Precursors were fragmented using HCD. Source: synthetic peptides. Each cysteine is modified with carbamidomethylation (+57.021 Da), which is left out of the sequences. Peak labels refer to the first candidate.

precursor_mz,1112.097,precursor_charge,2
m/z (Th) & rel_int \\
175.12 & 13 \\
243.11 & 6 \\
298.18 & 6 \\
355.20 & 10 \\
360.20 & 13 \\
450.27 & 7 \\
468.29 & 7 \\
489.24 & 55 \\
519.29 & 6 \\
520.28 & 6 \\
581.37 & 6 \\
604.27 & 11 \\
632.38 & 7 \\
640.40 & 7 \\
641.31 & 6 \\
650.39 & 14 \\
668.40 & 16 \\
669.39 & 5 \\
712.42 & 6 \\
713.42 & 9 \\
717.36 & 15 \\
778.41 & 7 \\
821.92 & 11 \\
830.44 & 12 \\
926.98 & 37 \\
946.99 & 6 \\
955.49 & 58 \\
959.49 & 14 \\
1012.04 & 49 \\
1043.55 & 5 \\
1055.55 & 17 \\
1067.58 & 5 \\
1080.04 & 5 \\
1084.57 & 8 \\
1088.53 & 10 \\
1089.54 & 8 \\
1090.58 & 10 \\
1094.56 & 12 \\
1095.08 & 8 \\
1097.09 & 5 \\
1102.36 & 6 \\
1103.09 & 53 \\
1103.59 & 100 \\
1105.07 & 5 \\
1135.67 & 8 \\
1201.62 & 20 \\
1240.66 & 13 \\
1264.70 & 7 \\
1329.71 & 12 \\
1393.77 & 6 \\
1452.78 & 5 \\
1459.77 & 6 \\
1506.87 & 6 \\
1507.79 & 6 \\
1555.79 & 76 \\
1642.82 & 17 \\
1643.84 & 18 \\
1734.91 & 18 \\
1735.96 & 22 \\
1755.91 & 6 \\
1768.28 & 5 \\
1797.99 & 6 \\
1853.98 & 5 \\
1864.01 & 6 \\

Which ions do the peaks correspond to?
y1 at 175.12, y3 at 360.20, y4 at 489.24, y5 at 604.27, y6 at 717.36, y7 at 830.44, y8 at 959.49, y9 at 1088.53, y10 at 1201.62, y11 at 1329.71, y13 at 1555.79, y13++ at 778.41, y14 at 1642.82, y14++ at 821.92, y15 at 1755.91, y16++ at 926.98, y17++ at 955.49, y18++ at 1012.04, y19++ at 1055.55, b5 at 468.29, b6 at 581.37, b7 at 668.40, b11 at 1135.67, b12 at 1264.70, b13 at 1393.77, b14 at 1506.87, b17 at 1864.01, y17-NH3++ at 946.99, b5-H2O at 450.27, b7-H2O at 650.39, a7 at 640.40, p-H2O++ at 1103.09, p-NH3++ at 1103.59, internal PLS at 298.18, internal PEK at 355.20

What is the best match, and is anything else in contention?
LSLGPLSPEKLEEILDEANR (prob. 0.99)

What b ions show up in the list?
b5, b6, b7, b11, b12, b13, b14 and b17.